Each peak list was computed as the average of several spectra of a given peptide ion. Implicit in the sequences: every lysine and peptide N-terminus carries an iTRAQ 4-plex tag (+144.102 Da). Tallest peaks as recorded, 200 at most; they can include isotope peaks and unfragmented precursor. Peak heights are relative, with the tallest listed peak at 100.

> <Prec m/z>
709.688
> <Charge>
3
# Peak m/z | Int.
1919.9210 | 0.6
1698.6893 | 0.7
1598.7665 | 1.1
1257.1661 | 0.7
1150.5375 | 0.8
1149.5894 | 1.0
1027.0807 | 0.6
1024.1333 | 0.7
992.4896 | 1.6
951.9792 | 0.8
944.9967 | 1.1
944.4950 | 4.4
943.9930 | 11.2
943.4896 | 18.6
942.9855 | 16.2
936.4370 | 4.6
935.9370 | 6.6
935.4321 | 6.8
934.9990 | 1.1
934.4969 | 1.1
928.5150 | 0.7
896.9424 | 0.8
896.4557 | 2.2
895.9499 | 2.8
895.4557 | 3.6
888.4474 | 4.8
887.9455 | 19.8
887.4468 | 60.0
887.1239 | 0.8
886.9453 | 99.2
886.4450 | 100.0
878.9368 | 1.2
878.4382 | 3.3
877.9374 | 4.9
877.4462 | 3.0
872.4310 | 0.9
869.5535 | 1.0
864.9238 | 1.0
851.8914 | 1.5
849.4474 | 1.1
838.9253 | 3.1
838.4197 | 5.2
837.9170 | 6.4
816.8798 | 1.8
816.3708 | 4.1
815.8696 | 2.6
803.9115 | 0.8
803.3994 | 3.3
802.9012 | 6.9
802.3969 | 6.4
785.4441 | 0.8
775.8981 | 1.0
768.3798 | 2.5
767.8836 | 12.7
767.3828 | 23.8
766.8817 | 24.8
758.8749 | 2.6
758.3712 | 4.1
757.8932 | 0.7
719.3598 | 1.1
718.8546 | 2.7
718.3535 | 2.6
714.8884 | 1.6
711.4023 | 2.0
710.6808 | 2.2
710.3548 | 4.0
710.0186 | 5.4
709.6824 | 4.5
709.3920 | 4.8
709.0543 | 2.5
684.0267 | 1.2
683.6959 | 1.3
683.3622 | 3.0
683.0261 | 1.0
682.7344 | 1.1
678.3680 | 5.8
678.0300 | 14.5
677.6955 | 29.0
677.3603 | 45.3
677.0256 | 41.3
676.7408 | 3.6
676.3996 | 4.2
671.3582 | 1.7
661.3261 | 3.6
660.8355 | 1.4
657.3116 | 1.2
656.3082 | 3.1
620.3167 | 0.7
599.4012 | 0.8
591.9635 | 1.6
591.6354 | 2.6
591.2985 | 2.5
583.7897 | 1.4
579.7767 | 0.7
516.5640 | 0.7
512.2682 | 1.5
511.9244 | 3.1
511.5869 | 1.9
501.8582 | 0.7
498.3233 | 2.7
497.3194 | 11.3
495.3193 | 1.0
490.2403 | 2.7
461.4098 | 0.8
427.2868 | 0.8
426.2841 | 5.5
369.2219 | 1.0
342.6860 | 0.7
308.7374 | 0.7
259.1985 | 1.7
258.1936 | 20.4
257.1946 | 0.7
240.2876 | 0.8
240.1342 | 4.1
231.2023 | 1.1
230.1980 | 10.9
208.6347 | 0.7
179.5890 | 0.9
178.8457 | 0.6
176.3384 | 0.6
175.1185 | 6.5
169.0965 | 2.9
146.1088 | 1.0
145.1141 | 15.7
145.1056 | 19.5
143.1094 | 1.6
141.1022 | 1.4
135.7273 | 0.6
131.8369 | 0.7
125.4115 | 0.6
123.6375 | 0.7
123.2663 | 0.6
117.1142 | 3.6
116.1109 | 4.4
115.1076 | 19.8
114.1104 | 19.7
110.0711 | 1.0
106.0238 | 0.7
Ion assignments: 114.1104 reporter, 115.1076 reporter, 116.1109 reporter, 117.1142 reporter, 141.1022 internal PA-CO, 145.1056 whole tag, 146.1088 whole tag isotope, 169.0965 internal PA, 175.1185 y1, 230.1980 a1, 231.2023 a1 isotope, 240.1342 internal PAA, 258.1936 b1, 259.1985 b1 isotope, 426.2841 b3, 427.2868 b3 isotope, 490.2403 y3, 497.3194 b4, 498.3233 b4 isotope, 583.7897 y9-H3PO4^2+, 656.3082 y5-H3PO4, 657.3116 y5-H3PO4 isotope, 677.0256 prec-H3PO4^3+, 677.3603 prec-H3PO4^3+ isotope, 677.6955 prec-H3PO4^3+ 2nd isotope, 678.0300 prec-H3PO4^3+ 3rd isotope, 709.6824 prec^3+, 710.0186 prec^3+ isotope, 710.3548 prec^3+ 2nd isotope, 710.6808 prec^3+ 3rd isotope, 718.3535 y12-H3PO4^2+, 718.8546 y12-H3PO4^2+ isotope, 719.3598 y12-H3PO4^2+ 2nd isotope, 766.8817 y13-H3PO4^2+, 767.3828 y13-H3PO4^2+ isotope, 767.8836 y13-H3PO4^2+ 2nd isotope, 768.3798 y13-H3PO4^2+ 3rd isotope, 802.3969 y14-H3PO4^2+, 802.9012 y14-H3PO4^2+ isotope, 803.3994 y14-H3PO4^2+ 2nd isotope, 803.9115 y14-H3PO4^2+ 3rd isotope, 815.8696 y13^2+, 816.3708 y13^2+ isotope, 816.8798 y13^2+ 2nd isotope, 837.9170 y15-H3PO4^2+, 838.4197 y15-H3PO4^2+ isotope, 838.9253 y15-H3PO4^2+ 2nd isotope, 886.4450 y16-H3PO4^2+, 886.9453 y16-H3PO4^2+ isotope, 887.4468 y16-H3PO4^2+ 2nd isotope, 887.9455 y16-H3PO4^2+ 3rd isotope, 935.4321 y16^2+, 935.9370 y16^2+ isotope, 936.4370 y16^2+ 2nd isotope
Sequences that fit:
- LPAAPPTAPERQPS[Phospho]WER [0.98]
PTMs: phosphorylation on S14; Chemical formula: C89[13C]3H144N26[15N]O29P; Calculated mass: 2126.0432 Da; Explained intensity: 78%; Bonds covered: 5 of 16; Source protein: Reticulon-4 (Rtn4, Q99P72); Protein positions: 92-108

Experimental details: Sample origin: Mus musculus. MS/MS fragmentation: HCD.